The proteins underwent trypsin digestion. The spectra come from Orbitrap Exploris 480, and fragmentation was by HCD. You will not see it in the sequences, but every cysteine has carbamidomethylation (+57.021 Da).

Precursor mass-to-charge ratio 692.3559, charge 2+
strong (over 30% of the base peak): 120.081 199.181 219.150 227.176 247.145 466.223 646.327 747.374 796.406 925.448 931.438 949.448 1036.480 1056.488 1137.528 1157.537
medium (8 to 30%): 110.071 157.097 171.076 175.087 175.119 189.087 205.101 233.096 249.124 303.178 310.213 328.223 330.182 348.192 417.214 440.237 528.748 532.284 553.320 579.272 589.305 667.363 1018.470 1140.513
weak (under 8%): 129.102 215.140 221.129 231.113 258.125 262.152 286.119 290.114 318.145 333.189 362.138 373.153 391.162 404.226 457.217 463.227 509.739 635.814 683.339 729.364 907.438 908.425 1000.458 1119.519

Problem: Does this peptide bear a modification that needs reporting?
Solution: No modifications to list.

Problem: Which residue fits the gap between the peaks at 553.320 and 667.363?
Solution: The gap is 114.043, which matches asparagine (N), residue mass 114.043.

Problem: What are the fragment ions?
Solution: 110.071 Imm-H, 175.119 y1, 199.181 a2, 227.176 b2, 303.178 y2, 310.213 b3-H2O, 328.223 b3, 362.138 int TME, 440.237 y3, 463.227 y7 2+, 528.748 y8 2+, 553.320 y4, 579.272 y9 2+, 635.814 y10 2+, 667.363 y5, 796.406 y6, 907.438 y7-H2O, 908.425 y7-NH3, 925.448 y7, 1056.488 y8, 1140.513 y9-NH3, 1157.537 y9

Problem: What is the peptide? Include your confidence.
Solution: LITMEENLHQR
Est. probability: 0.99
Other possibilities: none

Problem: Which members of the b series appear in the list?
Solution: b2 and b3.

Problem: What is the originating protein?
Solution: Chaperone protein ClpB (clpB, A0A857DIZ3), residues 562 to 572.

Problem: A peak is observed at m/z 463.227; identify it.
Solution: m/z 463.227 = y7 2+; the last 7 residues (EENLHQR), charge 2+.